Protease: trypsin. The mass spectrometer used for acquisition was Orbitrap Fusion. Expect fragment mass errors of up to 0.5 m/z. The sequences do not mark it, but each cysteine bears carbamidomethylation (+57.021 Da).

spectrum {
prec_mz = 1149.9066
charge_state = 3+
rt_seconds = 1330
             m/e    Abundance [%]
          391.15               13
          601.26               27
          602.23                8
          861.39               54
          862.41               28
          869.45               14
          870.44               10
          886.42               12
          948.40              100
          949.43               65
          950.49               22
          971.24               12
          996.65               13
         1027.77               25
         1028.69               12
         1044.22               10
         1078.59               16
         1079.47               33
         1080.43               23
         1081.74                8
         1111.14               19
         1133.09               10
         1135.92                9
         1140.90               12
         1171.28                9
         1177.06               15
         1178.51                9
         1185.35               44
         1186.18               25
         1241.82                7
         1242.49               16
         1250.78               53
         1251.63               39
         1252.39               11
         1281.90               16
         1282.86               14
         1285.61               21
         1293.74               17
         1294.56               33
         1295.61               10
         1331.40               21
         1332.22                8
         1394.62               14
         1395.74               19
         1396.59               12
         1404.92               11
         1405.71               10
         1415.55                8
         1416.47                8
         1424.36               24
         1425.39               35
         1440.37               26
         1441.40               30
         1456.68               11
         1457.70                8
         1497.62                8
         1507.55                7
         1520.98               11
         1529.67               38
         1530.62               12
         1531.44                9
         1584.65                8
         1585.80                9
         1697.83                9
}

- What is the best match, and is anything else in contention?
  * LDNLIAFVDNNNLQIDGAITDVMSPYPIDEK, 0.99

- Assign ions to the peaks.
  y8 at 948.40, y8 isotope at 949.43, y7 at 861.39, b23++ at 1250.78, b22++ at 1185.35, b28++ at 1529.67, y9 at 1079.47, b24++ at 1294.56, y7 isotope at 862.41, y5 at 601.26, y26++ at 1440.37, b19++ at 1027.77, b26++ at 1424.36, y9 isotope at 1080.43, y24++ at 1331.40, y25-H2O++ at 1395.74, y23++ at 1281.90, b8-NH3 at 869.45, y12 at 1394.62, y18++ at 996.65, y3 at 391.15, b18++ at 971.24, b8 at 886.42, y25++ at 1404.92, b13 at 1456.68, y19-H2O++ at 1044.22, b8-NH3 isotope at 870.44, b14 isotope at 1585.80, b15 at 1697.83, y10 at 1178.51, b21++ at 1135.92, b14 at 1584.65, y5 isotope at 602.23, b13 isotope at 1457.70, y13 at 1507.55, b23-H2O++ at 1241.82

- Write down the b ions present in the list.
  b8, b13, b14, b15, b18, b19, b21, b22, b23, b24, b26 and b28.

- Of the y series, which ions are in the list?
  y3, y5, y7, y8, y9, y10, y12, y13, y18, y23, y24, y25 and y26.

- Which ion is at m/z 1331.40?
  Ion: y24++. m/z: 1331.40. Corresponds to the last 24 residues (VDNNNLQIDGAITDVMSPYPIDEK), charge 2+.

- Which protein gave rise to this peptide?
  Transketolase (B2M23_06030, A0AAC9W1Y0), residues 164 to 194 (not unique: other genes encoding it, 1).